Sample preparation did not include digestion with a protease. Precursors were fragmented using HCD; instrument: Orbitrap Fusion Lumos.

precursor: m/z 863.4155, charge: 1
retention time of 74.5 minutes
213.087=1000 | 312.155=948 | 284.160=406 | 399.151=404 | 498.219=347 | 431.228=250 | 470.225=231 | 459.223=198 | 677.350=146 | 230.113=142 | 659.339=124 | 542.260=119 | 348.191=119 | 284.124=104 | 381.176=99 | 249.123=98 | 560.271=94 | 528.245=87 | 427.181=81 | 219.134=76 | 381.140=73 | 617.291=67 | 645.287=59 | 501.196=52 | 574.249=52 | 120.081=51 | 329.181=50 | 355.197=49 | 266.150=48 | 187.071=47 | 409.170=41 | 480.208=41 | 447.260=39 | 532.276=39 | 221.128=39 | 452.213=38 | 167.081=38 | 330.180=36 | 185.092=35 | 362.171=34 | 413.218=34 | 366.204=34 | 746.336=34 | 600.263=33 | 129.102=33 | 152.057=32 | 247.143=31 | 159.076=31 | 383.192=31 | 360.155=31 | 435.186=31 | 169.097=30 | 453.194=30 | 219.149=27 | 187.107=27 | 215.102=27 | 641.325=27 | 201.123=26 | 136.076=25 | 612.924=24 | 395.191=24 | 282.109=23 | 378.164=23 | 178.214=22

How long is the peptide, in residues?
A total of 8 residues.

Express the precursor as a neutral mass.
The calculation (m/z − 1.00728) × 1 returns 862.408 Da.

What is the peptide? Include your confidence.
DAPDVFTV
Conf.: very strong

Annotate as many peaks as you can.
imm(F) 120.081 | a2 159.076 | b2 187.071 | y2-H2O 201.123 | y2 219.134 | b3 284.124 | internal PDV 312.155 | y3-H2O 348.191 | internal DVF 362.171 | y3 366.204 | b4-H2O 381.140 | internal APDV 383.192 | b4 399.151 | y4-H2O 447.260 | internal PDVF 459.223 | a5 470.225 | b5-H2O 480.208 | b5 498.219 | internal PDVFT 560.271 | a6 617.291 | b6 645.287 | y6-H2O 659.339 | y6 677.350 | b7 746.336